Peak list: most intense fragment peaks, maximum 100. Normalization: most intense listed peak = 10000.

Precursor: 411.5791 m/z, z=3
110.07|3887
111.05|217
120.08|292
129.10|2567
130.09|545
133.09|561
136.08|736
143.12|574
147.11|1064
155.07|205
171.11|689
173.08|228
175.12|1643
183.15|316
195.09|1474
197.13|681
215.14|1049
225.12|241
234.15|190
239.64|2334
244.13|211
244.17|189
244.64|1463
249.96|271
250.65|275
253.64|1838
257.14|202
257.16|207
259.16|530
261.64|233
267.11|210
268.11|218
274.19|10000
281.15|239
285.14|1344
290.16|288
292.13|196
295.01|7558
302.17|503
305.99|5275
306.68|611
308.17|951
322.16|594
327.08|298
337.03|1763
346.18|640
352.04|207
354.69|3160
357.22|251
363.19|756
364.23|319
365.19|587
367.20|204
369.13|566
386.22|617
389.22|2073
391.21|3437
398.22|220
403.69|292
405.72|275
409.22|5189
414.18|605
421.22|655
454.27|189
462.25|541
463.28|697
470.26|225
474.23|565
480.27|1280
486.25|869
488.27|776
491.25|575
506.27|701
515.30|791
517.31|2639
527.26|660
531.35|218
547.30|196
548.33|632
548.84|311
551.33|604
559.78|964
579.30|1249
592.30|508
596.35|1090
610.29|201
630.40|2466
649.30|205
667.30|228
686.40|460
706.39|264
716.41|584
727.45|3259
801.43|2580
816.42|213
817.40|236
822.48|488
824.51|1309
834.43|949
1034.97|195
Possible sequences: {"HGITPPLKN(deam)VR": 0.99}
Modifications: deamidation on N9
Monoisotopic mass: 1231.7037 Da
Bond coverage: 10 of 10
From protein: Transcription initiation factor TFIID subunit 7-like (TAF7L, Q5H9L4)
Species: Homo sapiens
Observed mass: 1231.715 Da
Annotated peaks:
175.12 → y(1)
274.19 → y(2)
389.22 → y(3)
517.31 → y(4)
259.16 → y(4)^2
630.40 → y(5)
727.45 → y(6)
364.23 → y(6)^2
824.51 → y(7)
463.28 → y(8)^2
548.33 → y(10)^2
195.09 → b(2)
308.17 → b(3)
409.22 → b(4)
506.27 → b(5)
253.64 → b(5)^2
302.17 → b(6)^2
716.41 → b(7)
480.27 → b(9)^2
257.16 → y(2)-NH3
250.65 → y(4)-NH3^2
454.27 → y(8)-H2O^2
290.16 → b(3)-H2O
391.21 → b(4)-H2O
488.27 → b(5)-H2O
244.64 → b(5)-H2O^2
143.12 → internal GI-CO
171.11 → internal GI
197.13 → internal IT-H2O
215.14 → internal IT
244.13 → internal KN(deam)
551.33 → internal PPLKN(deam)
110.07 → immonium H

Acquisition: The material is from Homo sapiens. Proteolysis: trypsin. Fragmented by HCD.